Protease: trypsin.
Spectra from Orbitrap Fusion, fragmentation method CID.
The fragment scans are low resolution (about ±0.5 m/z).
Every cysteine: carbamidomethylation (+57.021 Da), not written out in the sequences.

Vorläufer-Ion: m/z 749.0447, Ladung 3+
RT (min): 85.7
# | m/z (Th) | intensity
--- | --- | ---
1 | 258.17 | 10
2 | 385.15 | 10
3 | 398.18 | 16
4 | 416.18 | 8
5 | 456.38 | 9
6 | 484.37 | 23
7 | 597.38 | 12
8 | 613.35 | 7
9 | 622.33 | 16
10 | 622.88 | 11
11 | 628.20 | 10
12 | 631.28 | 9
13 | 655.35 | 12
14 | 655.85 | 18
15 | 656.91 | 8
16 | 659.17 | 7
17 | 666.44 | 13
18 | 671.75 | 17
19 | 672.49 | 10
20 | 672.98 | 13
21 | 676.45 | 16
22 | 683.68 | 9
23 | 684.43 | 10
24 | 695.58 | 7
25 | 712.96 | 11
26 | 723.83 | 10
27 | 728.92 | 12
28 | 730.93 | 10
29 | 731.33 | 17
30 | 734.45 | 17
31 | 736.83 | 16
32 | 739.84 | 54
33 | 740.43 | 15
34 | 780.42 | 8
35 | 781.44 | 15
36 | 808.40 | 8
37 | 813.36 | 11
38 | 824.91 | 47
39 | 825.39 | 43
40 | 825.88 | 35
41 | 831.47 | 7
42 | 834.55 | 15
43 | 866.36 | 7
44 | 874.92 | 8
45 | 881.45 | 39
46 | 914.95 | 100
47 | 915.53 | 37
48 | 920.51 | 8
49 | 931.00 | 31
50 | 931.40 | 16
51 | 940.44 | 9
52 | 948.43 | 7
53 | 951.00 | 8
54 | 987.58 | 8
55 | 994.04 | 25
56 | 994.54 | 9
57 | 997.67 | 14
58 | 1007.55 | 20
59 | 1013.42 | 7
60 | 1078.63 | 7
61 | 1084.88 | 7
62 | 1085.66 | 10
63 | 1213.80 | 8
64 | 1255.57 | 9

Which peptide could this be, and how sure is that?
AAELVTTLEERQDLDDSIAR
Chance of being right: 0.99

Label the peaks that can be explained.
881.45 is y(15)++, 931.00 is y(16)++, 484.37 is b(5), 671.75 is b(12)++, 676.45 is y(6), 781.44 is b(8)-H2O, 728.92 is b(13)++, 723.83 is y(12)++, 385.15 is b(4), 780.42 is y(13)++, 987.58 is y(17)++, 1213.80 is b(11), 1078.63 is y(19)-H2O++

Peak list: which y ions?
y6, y12, y13, y15, y16 and y17.

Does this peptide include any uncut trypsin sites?
The sequence shows 1: after R11.

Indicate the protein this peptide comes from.
PH domain-containing protein (AB1Y20_021745, A0AB34JLH7), residues 723 to 742.

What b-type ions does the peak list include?
b4, b5, b11, b12 and b13.